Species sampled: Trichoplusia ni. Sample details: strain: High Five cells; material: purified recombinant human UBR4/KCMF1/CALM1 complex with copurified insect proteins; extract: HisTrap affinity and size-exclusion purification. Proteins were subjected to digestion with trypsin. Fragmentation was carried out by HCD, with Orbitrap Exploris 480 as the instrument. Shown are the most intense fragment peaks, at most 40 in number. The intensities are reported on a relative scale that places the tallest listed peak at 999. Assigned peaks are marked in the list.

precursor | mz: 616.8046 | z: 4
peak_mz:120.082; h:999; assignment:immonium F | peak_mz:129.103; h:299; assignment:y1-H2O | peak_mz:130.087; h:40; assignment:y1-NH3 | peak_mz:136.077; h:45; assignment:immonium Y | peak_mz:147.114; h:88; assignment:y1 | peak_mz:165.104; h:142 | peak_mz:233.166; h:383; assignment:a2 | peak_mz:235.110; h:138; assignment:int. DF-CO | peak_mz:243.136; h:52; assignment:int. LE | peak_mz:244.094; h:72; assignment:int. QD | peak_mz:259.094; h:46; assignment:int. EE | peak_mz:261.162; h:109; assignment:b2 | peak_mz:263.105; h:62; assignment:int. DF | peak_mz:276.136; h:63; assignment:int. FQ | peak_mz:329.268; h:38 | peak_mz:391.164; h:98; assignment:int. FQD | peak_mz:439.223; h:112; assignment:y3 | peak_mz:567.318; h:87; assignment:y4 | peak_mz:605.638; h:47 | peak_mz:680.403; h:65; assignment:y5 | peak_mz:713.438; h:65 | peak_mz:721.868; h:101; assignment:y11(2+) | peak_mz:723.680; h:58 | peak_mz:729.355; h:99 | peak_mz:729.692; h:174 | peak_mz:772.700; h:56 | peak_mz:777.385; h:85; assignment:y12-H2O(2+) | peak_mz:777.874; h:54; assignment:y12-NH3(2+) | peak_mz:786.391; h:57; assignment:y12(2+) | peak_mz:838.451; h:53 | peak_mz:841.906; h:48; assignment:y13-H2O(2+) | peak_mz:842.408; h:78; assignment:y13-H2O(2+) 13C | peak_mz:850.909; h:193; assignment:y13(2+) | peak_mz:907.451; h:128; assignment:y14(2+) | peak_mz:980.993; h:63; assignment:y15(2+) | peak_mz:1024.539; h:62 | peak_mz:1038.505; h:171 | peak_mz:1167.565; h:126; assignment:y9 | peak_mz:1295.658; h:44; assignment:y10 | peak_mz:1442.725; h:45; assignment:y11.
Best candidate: LFQDFLEEFKEDNELKYEK (0.99)
Modified residues: none | Theoretical neutral mass: 2463.1846 Da | Error: +1.9 ppm | Bonds covered: 12 of 18 | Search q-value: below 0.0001 | Protein: DNA replication licensing factor MCM6 (LOC113495298, A0A7E5VN70) | Position in protein: 24-42 | Taxon: Trichoplusia ni | Precursor neutral mass: 2463.189 Da | Stretches of unproven order: L1-F2, Q3-D4, E11-E14, Y17-E18